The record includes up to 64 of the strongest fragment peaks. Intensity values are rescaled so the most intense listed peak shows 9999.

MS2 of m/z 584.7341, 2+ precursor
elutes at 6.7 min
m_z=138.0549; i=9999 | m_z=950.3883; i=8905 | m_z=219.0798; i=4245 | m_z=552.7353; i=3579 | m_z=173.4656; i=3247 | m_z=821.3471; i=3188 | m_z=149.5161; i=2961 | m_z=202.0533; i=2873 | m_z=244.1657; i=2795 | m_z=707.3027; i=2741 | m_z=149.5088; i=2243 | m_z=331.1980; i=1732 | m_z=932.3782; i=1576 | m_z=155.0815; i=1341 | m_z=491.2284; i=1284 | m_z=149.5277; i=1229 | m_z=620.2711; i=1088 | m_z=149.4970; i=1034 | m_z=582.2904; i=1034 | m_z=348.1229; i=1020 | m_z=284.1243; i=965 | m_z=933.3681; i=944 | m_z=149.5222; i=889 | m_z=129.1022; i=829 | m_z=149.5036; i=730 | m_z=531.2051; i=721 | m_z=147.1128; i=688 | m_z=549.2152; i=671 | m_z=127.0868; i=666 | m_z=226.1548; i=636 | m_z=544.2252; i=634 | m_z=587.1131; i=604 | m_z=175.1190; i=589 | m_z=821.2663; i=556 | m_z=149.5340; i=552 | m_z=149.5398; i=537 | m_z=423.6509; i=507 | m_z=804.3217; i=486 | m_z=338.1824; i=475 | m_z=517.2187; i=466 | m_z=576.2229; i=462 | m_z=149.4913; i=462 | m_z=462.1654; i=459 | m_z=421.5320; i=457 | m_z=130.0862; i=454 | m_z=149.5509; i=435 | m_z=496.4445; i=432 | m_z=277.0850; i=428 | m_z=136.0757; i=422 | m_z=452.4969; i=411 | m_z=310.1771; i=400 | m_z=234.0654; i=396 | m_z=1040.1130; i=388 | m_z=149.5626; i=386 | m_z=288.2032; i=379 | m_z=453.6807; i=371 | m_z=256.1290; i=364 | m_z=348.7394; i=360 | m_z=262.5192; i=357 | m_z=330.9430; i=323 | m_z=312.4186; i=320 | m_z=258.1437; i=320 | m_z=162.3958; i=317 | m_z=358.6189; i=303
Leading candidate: AM(+15.99)ENSEC(+57.02)SPK
How sure: near certain
Modified residues: oxidation on M2 and carbamidomethylation on C7 | Theoretical neutral mass: 1167.4536 Da | Mass error: +0.0 ppm | Neutral mass: 1167.454 Da
Labelled peaks:
m_z=138.0549; i=9999; annotation=? | m_z=950.3883; i=8905; annotation=y(8) | m_z=219.0798; i=4245; annotation=b(2) | m_z=552.7353; i=3579; annotation=precursor-CH4SO^2 | m_z=173.4656; i=3247; annotation=? | m_z=821.3471; i=3188; annotation=y(7) | m_z=149.5161; i=2961; annotation=? | m_z=202.0533; i=2873; annotation=? | m_z=244.1657; i=2795; annotation=y(2) | m_z=707.3027; i=2741; annotation=y(6) | m_z=149.5088; i=2243; annotation=? | m_z=331.1980; i=1732; annotation=y(3) | m_z=932.3782; i=1576; annotation=y(8)-H2O | m_z=155.0815; i=1341; annotation=b(2)-CH4SO | m_z=491.2284; i=1284; annotation=y(4) | m_z=149.5277; i=1229; annotation=? | m_z=620.2711; i=1088; annotation=y(5) | m_z=149.4970; i=1034; annotation=? | m_z=582.2904; i=1034; annotation=? | m_z=348.1229; i=1020; annotation=b(3) | m_z=284.1243; i=965; annotation=b(3)-CH4SO | m_z=933.3681; i=944; annotation=y(8)-NH3 | m_z=149.5222; i=889; annotation=? | m_z=129.1022; i=829; annotation=y(1)-H2O | m_z=149.5036; i=730; annotation=? | m_z=531.2051; i=721; annotation=? | m_z=147.1128; i=688; annotation=y(1) | m_z=549.2152; i=671; annotation=y(9)^2 | m_z=127.0868; i=666; annotation=? | m_z=226.1548; i=636; annotation=y(2)-H2O | m_z=544.2252; i=634; annotation=? | m_z=587.1131; i=604; annotation=? | m_z=175.1190; i=589; annotation=? | m_z=821.2663; i=556; annotation=? | m_z=149.5340; i=552; annotation=? | m_z=149.5398; i=537; annotation=? | m_z=423.6509; i=507; annotation=? | m_z=804.3217; i=486; annotation=y(7)-NH3 | m_z=338.1824; i=475; annotation=? | m_z=517.2187; i=466; annotation=y(9)-CH4SO^2 | m_z=576.2229; i=462; annotation=precursor-NH3^2 | m_z=149.4913; i=462; annotation=? | m_z=462.1654; i=459; annotation=b(4) | m_z=421.5320; i=457; annotation=? | m_z=130.0862; i=454; annotation=y(1)-NH3 | m_z=149.5509; i=435; annotation=? | m_z=496.4445; i=432; annotation=? | m_z=277.0850; i=428; annotation=M(+15.99)E internal | m_z=136.0757; i=422; annotation=? | m_z=452.4969; i=411; annotation=? | m_z=310.1771; i=400; annotation=? | m_z=234.0654; i=396; annotation=? | m_z=1040.1130; i=388; annotation=? | m_z=149.5626; i=386; annotation=? | m_z=288.2032; i=379; annotation=? | m_z=453.6807; i=371; annotation=? | m_z=256.1290; i=364; annotation=? | m_z=348.7394; i=360; annotation=? | m_z=262.5192; i=357; annotation=? | m_z=330.9430; i=323; annotation=? | m_z=312.4186; i=320; annotation=? | m_z=258.1437; i=320; annotation=? | m_z=162.3958; i=317; annotation=? | m_z=358.6189; i=303; annotation=?

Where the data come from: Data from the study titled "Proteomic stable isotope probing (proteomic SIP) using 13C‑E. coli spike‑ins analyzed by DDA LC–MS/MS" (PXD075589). The sample: organism: mouse gut microbiome with Escherichia coli spike-in; material: feces peptides spiked with E. coli peptides; treatment: 13C-labeled E. coli peptide spike-in; dose: 2 atom% 13C. Proteolytic enzyme: trypsin. How were the spectra acquired? On Orbitrap Fusion, using HCD.